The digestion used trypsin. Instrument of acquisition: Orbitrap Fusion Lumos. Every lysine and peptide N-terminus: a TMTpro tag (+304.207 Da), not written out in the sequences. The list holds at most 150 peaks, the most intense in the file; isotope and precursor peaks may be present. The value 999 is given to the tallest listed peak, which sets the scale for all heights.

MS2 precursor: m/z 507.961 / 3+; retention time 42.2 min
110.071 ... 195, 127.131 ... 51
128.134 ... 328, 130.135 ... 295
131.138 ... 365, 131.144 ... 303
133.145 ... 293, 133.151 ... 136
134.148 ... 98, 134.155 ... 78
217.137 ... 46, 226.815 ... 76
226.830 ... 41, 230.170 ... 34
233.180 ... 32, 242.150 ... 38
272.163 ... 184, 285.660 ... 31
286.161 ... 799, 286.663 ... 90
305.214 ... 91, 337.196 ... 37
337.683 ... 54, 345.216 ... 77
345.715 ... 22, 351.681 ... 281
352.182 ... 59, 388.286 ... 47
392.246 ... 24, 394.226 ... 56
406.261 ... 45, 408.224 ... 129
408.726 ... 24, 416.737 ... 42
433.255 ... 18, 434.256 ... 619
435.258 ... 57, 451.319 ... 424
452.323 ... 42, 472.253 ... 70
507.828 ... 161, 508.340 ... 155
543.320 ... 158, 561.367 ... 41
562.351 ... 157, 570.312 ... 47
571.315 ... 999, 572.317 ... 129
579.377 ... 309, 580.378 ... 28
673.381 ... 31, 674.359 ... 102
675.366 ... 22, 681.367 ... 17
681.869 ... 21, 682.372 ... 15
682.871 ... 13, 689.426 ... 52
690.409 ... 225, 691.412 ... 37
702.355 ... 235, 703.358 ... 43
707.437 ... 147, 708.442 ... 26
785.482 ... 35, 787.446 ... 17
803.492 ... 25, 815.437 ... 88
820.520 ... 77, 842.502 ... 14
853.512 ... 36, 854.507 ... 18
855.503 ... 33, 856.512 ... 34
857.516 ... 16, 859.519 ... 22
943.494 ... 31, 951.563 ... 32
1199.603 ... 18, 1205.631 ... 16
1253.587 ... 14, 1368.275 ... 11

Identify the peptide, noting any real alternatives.
EHMLQQK (0.99)

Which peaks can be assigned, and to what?
110.071 imm(H)
127.131 reporter
128.134 reporter
130.135 reporter
131.138 reporter
131.144 reporter
133.145 reporter
133.151 reporter
134.148 reporter
134.155 reporter
242.150 int LQ
286.161 b2++
286.663 b2++ 13C
305.214 cleaved tag
351.681 b3++
352.182 b3++ 13C
406.261 a1
408.224 b4++
408.726 b4++ 13C
434.256 b1
435.258 b1 13C
451.319 y1
452.323 y1 13C
472.253 b5++
543.320 a2
561.367 y2-H2O
562.351 y2-NH3
571.315 b2
572.317 b2 13C
579.377 y2
580.378 y2 13C
674.359 a3
675.366 a3 13C
689.426 y3-H2O
690.409 y3-NH3
691.412 y3-NH3 13C
702.355 b3
703.358 b3 13C
707.437 y3
708.442 y3 13C
787.446 a4
803.492 y4-NH3
815.437 b4
820.520 y4
943.494 b5
951.563 y5

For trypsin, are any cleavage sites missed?
The peptide contains none.